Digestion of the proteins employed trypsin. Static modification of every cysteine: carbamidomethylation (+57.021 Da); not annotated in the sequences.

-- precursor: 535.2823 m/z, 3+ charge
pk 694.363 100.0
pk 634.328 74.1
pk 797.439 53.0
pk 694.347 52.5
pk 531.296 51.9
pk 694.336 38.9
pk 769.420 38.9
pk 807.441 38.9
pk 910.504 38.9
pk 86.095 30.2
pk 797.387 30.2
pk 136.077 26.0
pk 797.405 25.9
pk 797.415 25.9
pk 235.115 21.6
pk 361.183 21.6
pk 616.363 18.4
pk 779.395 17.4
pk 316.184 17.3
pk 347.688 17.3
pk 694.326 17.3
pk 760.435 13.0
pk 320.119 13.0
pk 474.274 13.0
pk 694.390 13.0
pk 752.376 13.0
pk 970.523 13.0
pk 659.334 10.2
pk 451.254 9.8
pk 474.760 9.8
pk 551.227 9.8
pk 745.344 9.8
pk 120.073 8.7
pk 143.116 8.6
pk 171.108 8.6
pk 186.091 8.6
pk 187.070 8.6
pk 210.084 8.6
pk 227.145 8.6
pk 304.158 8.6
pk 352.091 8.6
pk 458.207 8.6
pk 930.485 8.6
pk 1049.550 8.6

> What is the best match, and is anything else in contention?
HPVVSNYIYGLGER 0.99

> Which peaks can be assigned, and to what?
* 86.095 = imm. L/I
* 136.077 = imm. Y
* 235.115 = b2+
* 304.158 = y2+
* 361.183 = y3+
* 474.274 = y4+
* 531.296 = y5+
* 634.328 = b6+
* 694.347 = y6+
* 779.395 = b7-H2O+
* 797.387 = b7+
* 807.441 = y7+